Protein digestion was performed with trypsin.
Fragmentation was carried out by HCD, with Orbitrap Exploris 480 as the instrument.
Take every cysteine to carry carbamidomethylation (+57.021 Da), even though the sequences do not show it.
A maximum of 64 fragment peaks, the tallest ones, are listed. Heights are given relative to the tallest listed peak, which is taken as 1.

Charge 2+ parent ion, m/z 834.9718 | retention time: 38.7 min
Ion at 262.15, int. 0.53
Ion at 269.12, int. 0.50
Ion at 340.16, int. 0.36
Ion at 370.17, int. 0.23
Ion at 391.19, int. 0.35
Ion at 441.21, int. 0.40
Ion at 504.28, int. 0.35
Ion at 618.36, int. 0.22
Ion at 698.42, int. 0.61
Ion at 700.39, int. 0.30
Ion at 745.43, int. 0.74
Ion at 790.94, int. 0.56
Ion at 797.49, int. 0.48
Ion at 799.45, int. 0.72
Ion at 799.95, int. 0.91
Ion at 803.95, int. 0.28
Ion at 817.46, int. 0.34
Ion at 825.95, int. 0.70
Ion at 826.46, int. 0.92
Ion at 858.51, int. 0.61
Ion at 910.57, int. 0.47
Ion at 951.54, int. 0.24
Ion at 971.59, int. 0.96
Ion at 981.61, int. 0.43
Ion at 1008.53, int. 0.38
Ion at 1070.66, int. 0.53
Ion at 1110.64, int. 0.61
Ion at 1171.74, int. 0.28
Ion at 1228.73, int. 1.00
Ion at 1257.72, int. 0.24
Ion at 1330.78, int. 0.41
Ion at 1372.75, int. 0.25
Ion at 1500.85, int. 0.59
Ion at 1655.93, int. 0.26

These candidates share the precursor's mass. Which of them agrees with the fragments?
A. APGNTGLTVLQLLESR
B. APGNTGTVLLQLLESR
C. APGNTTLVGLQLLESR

Chosen: B (APGNTGTVLLQLLESR). b and y ions matched to peaks: 10 for A, 12 for B and 10 for C.

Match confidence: fairly high
Identified fragments:
  262.15 y2+
  269.12 int(PGN)
  340.16 b4+
  370.17 int(PGNT)
  391.19 y3+
  441.21 b5+
  504.28 y4+
  745.43 y6+
  790.94 y15-NH3++
  799.45 y15++
  799.95 y15++ 13C
  826.46 precursor-NH3++
  858.51 y7+
  971.59 y8+
  1070.66 y9+
  1228.73 y11+
  1500.85 y14+